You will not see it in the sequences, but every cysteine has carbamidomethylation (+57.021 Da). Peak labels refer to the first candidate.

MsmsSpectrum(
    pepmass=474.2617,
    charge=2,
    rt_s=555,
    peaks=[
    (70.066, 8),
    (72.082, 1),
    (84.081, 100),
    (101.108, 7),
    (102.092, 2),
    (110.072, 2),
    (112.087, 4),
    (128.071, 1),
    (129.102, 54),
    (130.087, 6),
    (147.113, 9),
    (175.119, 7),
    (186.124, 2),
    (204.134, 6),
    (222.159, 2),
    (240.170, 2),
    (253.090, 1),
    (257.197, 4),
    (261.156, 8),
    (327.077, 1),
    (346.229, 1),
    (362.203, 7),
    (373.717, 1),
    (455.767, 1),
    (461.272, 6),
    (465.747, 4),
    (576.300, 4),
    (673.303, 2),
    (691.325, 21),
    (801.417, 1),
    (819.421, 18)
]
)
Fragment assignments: {"147.11": "y1 +K", "204.13": "y2 +G", "261.16": "y3 +G", "362.20": "y4 +T", "461.27": "y5 +V", "576.30": "y6 +D", "691.33": "y7 +D", "819.42": "y8 +K", "257.20": "b2 +KK", "801.42": "b8", "129.10": "y1-H2O", "130.09": "y1-NH3", "186.12": "y2-H2O", "240.17": "b2-NH3", "101.11": "a1", "465.75": "p-NH3++", "72.08": "V immonium", "84.08": "K-NH3 immonium"}
Candidate: KKDDVTGGK [99%]
Formula: C39H70N12O15
Precursor error: +0.5 ppm
Intensity explained: 89%
Backbone bonds with an ion: 8 of 8
Protein: Chromodomain-helicase-DNA-binding protein 2 (CHD2, O14647)
Organism: Homo sapiens
Observed mass: 946.509 Da
Stretches of unproven order: none

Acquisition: Organism(s): Homo sapiens. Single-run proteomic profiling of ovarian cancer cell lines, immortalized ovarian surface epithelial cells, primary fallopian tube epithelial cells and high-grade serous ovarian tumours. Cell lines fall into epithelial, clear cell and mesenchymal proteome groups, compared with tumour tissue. Conditions of this sample: material: cell line; strain: JHOS2. Digestion of the proteins employed trypsin. The fragmentation method was HCD.